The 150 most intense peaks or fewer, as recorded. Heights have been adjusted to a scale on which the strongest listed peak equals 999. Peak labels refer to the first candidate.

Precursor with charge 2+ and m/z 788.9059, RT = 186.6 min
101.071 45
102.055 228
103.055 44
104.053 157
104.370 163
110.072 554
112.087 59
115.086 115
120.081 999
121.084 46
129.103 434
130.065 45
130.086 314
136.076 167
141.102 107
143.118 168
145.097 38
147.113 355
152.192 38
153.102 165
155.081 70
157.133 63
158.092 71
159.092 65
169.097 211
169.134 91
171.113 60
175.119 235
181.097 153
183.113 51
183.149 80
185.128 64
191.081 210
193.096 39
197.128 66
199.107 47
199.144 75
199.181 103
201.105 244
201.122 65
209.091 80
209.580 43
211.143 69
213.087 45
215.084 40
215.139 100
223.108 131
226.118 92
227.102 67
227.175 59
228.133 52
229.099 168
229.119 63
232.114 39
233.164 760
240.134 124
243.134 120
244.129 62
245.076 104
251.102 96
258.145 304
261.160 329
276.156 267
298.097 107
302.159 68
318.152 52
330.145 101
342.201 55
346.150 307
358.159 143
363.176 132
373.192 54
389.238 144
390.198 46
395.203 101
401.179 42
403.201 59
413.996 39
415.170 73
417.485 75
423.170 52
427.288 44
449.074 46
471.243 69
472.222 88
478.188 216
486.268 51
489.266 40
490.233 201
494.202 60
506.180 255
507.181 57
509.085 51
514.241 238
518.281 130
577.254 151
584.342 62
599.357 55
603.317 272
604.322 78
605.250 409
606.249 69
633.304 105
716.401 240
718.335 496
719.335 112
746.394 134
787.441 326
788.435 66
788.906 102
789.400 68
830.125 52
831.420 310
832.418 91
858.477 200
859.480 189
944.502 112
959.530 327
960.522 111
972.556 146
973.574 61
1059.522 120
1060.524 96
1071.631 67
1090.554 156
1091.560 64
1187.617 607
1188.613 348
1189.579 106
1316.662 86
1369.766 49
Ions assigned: Q immonium at 101.071 | E immonium at 102.055 | H immonium at 110.072 | y1-H2O at 129.103 | y1-NH3 at 130.086 | y1 at 147.113 | a2 at 181.097 | b2-H2O at 191.081 | b2 at 209.091 | y2-H2O at 258.145 | y2 at 276.156 | a3 at 318.152 | internal LLD at 342.201 | b3 at 346.150 | internal LDE at 358.159 | internal C[Carbamidomethyl]VL at 373.192 | y3 at 389.238 | internal LLDE at 471.243 | a4 at 478.188 | b4 at 506.180 | b4 13C at 507.181 | y4 at 518.281 | a5 at 577.254 | b5 at 605.250 | b5 13C at 606.249 | y5 at 633.304 | b6 at 718.335 | b6 13C at 719.335 | y6 at 746.394 | p^2 at 788.906 | b7 at 831.420 | b7 13C at 832.418 | b8 at 944.502 | y8 at 972.556 | b9 at 1059.522 | b9 13C at 1060.524 | y9 at 1071.631
Candidate: [Gln->pyro-Glu]-QPHC[Carbamidomethyl]VLLLDEIEK (confident)
Molecular formula: C70H113N17O22S
Precursor error: +0.4 ppm
Share of listed intensity explained: 37%
Bond coverage: 11 of 12
From protein: ATP-dependent Clp protease ATP-binding subunit ClpA (clpA, A0ABR4RFD2)
Location: 571-583
Species: Bordetella bronchiseptica
Stretches of unproven order: Q1-P2

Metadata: The material is from Bordetella bronchiseptica. Experimental condition: material: cells; medium: Stainer-Scholte medium. The peptides result from digestion with trypsin. Data were collected on Q Exactive.